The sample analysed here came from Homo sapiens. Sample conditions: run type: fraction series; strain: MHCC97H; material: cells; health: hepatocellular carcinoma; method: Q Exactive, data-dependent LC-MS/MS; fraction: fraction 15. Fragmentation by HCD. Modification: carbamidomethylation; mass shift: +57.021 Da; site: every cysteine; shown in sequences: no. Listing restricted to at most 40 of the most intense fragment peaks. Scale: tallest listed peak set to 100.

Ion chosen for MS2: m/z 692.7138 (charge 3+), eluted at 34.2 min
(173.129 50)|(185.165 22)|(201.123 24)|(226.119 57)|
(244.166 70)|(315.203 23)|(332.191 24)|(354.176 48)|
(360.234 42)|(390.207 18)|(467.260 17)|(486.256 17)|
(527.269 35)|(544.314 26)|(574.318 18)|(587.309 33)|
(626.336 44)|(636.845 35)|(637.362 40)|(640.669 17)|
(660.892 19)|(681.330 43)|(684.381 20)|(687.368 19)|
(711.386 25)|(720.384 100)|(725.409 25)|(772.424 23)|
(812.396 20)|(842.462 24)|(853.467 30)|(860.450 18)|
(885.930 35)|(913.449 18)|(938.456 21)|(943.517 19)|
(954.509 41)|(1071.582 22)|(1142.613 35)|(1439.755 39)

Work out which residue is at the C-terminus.
R, that is, arginine.

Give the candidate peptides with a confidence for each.
PQQIGIPTSSLTQVVHSAGR [confident, 99%]

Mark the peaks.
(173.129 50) [internal SL-CO]|(185.165 22) [?]|(201.123 24) [internal SL]|(226.119 57) [b2]|
(244.166 70) [?]|(315.203 23) [?]|(332.191 24) [?]|(354.176 48) [b3]|
(360.234 42) [?]|(390.207 18) [y4]|(467.260 17) [b4]|(486.256 17) [internal PTSSL]|
(527.269 35) [y5]|(544.314 26) [?]|(574.318 18) [?]|(587.309 33) [?]|
(626.336 44) [y6]|(636.845 35) [?]|(637.362 40) [b6]|(640.669 17) [?]|
(660.892 19) [?]|(681.330 43) [?]|(684.381 20) [?]|(687.368 19) [?]|
(711.386 25) [y14-H2O^2]|(720.384 100) [y14^2]|(725.409 25) [y7]|(772.424 23) [?]|
(812.396 20) [?]|(842.462 24) [?]|(853.467 30) [y8]|(860.450 18) [?]|
(885.930 35) [?]|(913.449 18) [?]|(938.456 21) [?]|(943.517 19) [?]|
(954.509 41) [y9]|(1071.582 22) [?]|(1142.613 35) [?]|(1439.755 39) [y14]

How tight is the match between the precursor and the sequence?
Calculated m/z: 692.7114; error: +3.5 ppm.

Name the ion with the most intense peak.
m/z 720.384 corresponds to y14^2, i.e. the last 14 residues (PTSSLTQVVHSAGR), charge 2+.

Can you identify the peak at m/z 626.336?
m/z 626.336 is due to y6, that is, the last 6 residues (VHSAGR), charge 1+.

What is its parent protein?
Serine/threonine-protein kinase WNK1 (WNK1, Q9H4A3), residues 1237 to 1256.